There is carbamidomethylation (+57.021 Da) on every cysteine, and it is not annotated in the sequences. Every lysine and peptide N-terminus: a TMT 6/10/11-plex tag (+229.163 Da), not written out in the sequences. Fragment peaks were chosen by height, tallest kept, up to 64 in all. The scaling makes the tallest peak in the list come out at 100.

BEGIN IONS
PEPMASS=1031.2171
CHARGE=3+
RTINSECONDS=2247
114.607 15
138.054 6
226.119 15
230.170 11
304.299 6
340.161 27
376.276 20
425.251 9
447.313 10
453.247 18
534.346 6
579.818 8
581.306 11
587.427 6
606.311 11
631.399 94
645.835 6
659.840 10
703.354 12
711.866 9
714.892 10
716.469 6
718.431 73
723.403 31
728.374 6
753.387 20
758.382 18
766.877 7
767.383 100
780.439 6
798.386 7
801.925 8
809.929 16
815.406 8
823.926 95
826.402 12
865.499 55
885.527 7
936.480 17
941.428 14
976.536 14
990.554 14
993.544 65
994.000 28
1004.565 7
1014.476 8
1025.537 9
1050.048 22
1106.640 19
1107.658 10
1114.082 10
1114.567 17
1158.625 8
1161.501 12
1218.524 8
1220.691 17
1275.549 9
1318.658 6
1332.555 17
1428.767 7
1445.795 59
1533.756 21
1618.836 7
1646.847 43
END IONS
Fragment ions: 226.119 -> internal PQ | 230.170 -> tag ion | 340.161 -> internal PQN | 376.276 -> y1 | 447.313 -> y2 | 453.247 -> internal LPQN | 534.346 -> y3 | 579.818 -> b6^2 | 581.306 -> internal PQNIQ | 587.427 -> b1 | 631.399 -> y4 | 659.840 -> b7^2 | 703.354 -> b8^2 | 714.892 -> y11-NH3^2 | 716.469 -> b2 | 718.431 -> y5 | 723.403 -> y11^2 | 728.374 -> internal PQNIQF | 758.382 -> b9-H2O^2 | 767.383 -> b9^2 | 815.406 -> b10-NH3^2 | 823.926 -> b10^2 | 865.499 -> y6 | 936.480 -> b12^2 | 976.536 -> y7-NH3 | 990.554 -> b4 | 1025.537 -> p-NH3^3 | 1050.048 -> b14^2 | 1106.640 -> y8 | 1114.082 -> b15^2 | 1158.625 -> b6 | 1220.691 -> y9 | 1318.658 -> b7 | 1428.767 -> y11-NH3 | 1445.795 -> y11 | 1533.756 -> b9 | 1646.847 -> b10
Suggested sequence: KENCPACSQLPQNIQFSPSAK [very high]
Modified residues: only the fixed ones; Elemental formula: C125[13C]12H222N33[15N]3O40S2; Calculated monoisotopic mass: 3090.6199 Da; Matched intensity: 73%; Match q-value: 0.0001; Protein: NEDD8-activating enzyme E1 catalytic subunit (Uba3, Q99MI7); Residues: 361-381; Taxon: Rattus norvegicus; Order not fixed by the main ion series: N3-C4, P5-A6, P11-Q12

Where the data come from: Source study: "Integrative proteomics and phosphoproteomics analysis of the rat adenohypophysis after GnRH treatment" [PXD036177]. Biological source: Rattus norvegicus. Digestion was done with trypsin. Instrument: Q Exactive HF; fragmentation: HCD.